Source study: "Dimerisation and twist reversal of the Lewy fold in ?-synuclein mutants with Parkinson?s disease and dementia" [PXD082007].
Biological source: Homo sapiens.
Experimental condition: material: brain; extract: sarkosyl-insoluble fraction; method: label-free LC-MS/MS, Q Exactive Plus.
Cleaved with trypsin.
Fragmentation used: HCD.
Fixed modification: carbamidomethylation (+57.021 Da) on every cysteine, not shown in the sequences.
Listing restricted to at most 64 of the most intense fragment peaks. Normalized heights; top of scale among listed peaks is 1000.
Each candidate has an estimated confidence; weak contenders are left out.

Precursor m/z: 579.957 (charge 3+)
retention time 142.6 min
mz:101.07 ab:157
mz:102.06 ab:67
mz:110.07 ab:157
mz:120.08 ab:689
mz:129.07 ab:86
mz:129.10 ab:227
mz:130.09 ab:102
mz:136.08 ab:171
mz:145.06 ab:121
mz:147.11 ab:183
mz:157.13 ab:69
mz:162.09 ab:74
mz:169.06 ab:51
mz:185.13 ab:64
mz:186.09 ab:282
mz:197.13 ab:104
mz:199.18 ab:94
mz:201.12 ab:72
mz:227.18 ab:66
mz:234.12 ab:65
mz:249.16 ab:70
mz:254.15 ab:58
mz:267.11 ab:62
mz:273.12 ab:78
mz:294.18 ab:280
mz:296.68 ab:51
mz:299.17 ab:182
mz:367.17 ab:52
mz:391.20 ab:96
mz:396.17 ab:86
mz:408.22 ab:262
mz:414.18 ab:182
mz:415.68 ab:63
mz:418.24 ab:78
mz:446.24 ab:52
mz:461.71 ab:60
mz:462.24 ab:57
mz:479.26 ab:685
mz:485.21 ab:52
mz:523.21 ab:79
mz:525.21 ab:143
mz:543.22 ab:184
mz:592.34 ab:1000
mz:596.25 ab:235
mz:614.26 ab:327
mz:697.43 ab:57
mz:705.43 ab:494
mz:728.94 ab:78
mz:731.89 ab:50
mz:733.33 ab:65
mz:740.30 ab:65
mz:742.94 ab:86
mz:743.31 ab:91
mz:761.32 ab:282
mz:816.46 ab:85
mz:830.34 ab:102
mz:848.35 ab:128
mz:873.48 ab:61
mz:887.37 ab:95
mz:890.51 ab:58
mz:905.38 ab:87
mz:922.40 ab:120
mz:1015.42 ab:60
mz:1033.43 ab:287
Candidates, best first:
1) EFHEAFSGQILANFK (prob. 0.99)
Mods: none; Calculated monoisotopic mass: 1736.8522 Da; Explained intensity: 84%; Bond coverage: 12 of 14; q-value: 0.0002; Observed mass: 1736.849 Da; Order not shown by the fragments: E1-H3
Peak assignments: 592.34 y5; 120.08 immonium F; 479.26 y4; 705.43 y6; 614.26 b5; 1033.43 b9; 186.09 int GQ; 761.32 b6; 294.18 y2; 408.22 y3; 596.25 b5-H2O; 129.10 y1-H2O; 543.22 b4; 147.11 y1; 299.17 int GQI; 414.18 b3; 101.07 immonium Q; 110.07 immonium H; 525.21 b4-H2O; 848.35 b7; 145.06 int SG; 830.34 b7-H2O; 130.09 y1-NH3; 391.20 y3-NH3; 887.37 b8-H2O; 199.18 int IL-CO; 743.31 b6-H2O; 905.38 b8; 396.17 b3-H2O; 816.46 y7-NH3; 273.12 int SGQ; 157.13 int LA-CO; 102.06 a1; 227.18 int IL; 733.33 a6; 185.13 int LA; 415.68 b7-H2O++; 267.11 int HE; 873.48 y8-NH3; 1015.42 b9-H2O; 890.51 y8; 446.24 int LANF; 485.21 int FHEA; 296.68 y5++